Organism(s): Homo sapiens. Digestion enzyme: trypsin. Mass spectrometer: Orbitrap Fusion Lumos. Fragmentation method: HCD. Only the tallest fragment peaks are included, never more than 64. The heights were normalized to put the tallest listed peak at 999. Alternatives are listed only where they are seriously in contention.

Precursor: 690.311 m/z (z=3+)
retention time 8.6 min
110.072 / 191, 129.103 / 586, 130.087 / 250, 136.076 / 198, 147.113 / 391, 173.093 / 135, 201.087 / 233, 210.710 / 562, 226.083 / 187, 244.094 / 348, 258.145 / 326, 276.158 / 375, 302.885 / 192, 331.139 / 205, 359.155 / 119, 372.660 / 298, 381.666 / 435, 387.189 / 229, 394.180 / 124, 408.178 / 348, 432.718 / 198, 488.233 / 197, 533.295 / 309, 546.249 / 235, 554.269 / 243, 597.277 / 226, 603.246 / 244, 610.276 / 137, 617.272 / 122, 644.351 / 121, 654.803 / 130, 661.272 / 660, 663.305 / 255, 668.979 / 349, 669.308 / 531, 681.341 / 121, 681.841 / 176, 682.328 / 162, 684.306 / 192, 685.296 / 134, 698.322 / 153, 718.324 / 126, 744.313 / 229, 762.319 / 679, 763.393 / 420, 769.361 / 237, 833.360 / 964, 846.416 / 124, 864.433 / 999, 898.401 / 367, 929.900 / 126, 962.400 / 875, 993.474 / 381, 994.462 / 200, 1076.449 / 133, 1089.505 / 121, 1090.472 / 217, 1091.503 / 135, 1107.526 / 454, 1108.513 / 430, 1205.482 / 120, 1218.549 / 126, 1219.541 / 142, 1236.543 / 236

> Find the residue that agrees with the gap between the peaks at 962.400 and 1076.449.
Gap: 114.049 | Match: asparagine (N) | Residue mass: 114.043

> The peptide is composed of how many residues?
Residue count: 17.

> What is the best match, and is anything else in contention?
RM[+15.9949]QNDTAENETTEKEEK
Posterior probability: 99%
Lower-ranked matches: -

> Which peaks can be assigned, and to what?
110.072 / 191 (none), 129.103 / 586 (y1-H2O), 130.087 / 250 (y1-NH3), 136.076 / 198 (none), 147.113 / 391 (y1), 173.093 / 135 (TA internal), 201.087 / 233 (AE internal), 210.710 / 562 (none), 226.083 / 187 (EN-H2O internal), 244.094 / 348 (EN internal), 258.145 / 326 (y2-H2O), 276.158 / 375 (y2), 302.885 / 192 (none), 331.139 / 205 (b5++), 359.155 / 119 (none), 372.660 / 298 (b6-H2O++), 381.666 / 435 (b6++), 387.189 / 229 (y3-H2O), 394.180 / 124 (none), 408.178 / 348 (b7-H2O++), 432.718 / 198 (y7++), 488.233 / 197 (y8-H2O++), 533.295 / 309 (y4), 546.249 / 235 (b4), 554.269 / 243 (y9++), 597.277 / 226 (b5-CH4SO), 603.246 / 244 (b10++), 610.276 / 137 (y10-NH3++), 617.272 / 122 (none), 644.351 / 121 (none), 654.803 / 130 (none), 661.272 / 660 (b5), 663.305 / 255 (none), 668.979 / 349 (precursor-CH4SO+++), 669.308 / 531 (precursor-CH4SO+++ 13C), 681.341 / 121 (none), 681.841 / 176 (none), 682.328 / 162 (none), 684.306 / 192 (precursor-H2O+++), 685.296 / 134 (none), 698.322 / 153 (b6-CH4SO), 718.324 / 126 (none), 744.313 / 229 (b6-H2O), 762.319 / 679 (b6), 763.393 / 420 (y6), 769.361 / 237 (b7-CH4SO), 833.360 / 964 (b7), 846.416 / 124 (y7-H2O), 864.433 / 999 (y7), 898.401 / 367 (b8-CH4SO), 929.900 / 126 (none), 962.400 / 875 (b8), 993.474 / 381 (y8), 994.462 / 200 (none), 1076.449 / 133 (b9), 1089.505 / 121 (y9-H2O), 1090.472 / 217 (y9-NH3), 1091.503 / 135 (none), 1107.526 / 454 (y9), 1108.513 / 430 (none), 1205.482 / 120 (b10), 1218.549 / 126 (y10-H2O), 1219.541 / 142 (y10-NH3), 1236.543 / 236 (y10)

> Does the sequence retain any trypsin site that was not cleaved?
2 in total, after R1 and K14.